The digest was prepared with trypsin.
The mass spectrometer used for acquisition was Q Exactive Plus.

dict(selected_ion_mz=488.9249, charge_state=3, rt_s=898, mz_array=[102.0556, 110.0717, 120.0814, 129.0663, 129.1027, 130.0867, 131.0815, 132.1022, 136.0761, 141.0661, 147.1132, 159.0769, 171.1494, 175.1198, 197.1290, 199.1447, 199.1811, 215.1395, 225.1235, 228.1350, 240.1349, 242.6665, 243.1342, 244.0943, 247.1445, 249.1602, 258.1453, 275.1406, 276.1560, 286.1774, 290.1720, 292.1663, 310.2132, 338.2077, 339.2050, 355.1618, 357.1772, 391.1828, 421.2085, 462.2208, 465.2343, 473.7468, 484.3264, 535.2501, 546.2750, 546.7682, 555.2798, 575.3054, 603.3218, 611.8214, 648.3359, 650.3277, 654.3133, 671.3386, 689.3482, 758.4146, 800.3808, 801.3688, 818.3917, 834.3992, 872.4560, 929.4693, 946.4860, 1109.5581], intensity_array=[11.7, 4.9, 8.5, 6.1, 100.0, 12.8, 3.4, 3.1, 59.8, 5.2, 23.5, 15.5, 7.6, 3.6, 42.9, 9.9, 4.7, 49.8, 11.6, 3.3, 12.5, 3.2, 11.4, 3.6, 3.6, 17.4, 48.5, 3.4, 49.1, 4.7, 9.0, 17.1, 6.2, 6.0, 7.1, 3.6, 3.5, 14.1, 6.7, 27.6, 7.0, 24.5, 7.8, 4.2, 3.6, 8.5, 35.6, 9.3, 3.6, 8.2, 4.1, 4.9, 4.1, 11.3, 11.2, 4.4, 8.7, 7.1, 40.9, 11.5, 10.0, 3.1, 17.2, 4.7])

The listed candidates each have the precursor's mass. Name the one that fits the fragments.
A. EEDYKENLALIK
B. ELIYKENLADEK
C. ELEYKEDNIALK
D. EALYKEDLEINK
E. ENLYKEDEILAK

B, ELIYKENLADEK. Matched b and y ion counts: 1 for A, 13 for B, 4 for C, 3 for D and 4 for E.

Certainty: 0.99
Peak annotations: 129.1027 -> y_1-H2O | 136.0761 -> Y immonium | 215.1395 -> a_2 | 276.1560 -> y_2 | 258.1453 -> y_2-H2O | 818.3917 -> y_7 | 555.2798 -> y_9++ | 462.2208 -> y_4 | 473.7468 -> y_8++ | 147.1132 -> y_1 | 946.4860 -> y_8 | 292.1663 -> internal YK | 391.1828 -> y_3 | 130.0867 -> y_1-NH3 | 102.0556 -> a_1 | 225.1235 -> b_2-H2O | 243.1342 -> b_2 | 671.3386 -> y_6-H2O | 689.3482 -> y_6 | 872.4560 -> b_7-H2O | 575.3054 -> y_5 | 800.3808 -> y_7-H2O | 546.7682 -> y_9-NH3++ | 611.8214 -> y_10++ | 801.3688 -> y_7-NH3 | 465.2343 -> y_8-NH3++ | 421.2085 -> internal YKE | 338.2077 -> b_3-H2O | 1109.5581 -> y_9 | 758.4146 -> b_6-H2O | 535.2501 -> internal YKEN | 546.2750 -> y_9-H2O++ | 244.0943 -> internal EN | 357.1772 -> internal ENL | 228.1350 -> internal NL